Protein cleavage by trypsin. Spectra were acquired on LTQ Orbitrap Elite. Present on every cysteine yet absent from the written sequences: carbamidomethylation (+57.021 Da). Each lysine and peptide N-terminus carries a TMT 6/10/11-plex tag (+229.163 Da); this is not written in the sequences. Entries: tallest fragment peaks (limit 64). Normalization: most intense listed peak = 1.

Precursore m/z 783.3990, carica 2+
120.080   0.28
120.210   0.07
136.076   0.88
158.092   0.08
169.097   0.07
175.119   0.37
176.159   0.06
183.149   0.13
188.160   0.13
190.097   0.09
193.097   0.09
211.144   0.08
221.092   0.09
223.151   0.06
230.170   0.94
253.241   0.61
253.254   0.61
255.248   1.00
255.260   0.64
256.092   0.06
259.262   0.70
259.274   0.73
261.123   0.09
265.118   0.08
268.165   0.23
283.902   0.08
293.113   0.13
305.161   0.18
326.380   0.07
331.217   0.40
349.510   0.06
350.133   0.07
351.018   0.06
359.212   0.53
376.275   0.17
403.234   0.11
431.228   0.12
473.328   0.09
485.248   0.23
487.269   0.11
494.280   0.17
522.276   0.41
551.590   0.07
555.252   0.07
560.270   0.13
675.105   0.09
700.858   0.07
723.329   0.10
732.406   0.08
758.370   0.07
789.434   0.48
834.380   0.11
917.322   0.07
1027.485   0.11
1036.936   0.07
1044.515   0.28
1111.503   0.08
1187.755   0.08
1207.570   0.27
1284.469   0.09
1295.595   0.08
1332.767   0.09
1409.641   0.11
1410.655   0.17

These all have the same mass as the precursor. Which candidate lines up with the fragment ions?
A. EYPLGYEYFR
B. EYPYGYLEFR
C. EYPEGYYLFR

Pick A, EYPLGYEYFR. b and y ions that find a matching peak: 9 for A, 5 for B and 5 for C.

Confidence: firm
Peak labels:
immonium F: 120.08
immonium Y: 136.08
y1-NH3: 158.09
y1: 175.12
whole tag: 230.17
PLG internal: 268.17
y2-NH3: 305.16
a1: 331.22
GYE internal: 350.13
b1: 359.21
YPLG internal: 431.23
y3: 485.25
a2: 494.28
b2: 522.28
PLGYE internal: 560.27
b4: 732.41
b5: 789.43
y6: 834.38
y8-NH3: 1027.49
y8: 1044.52
y9: 1207.57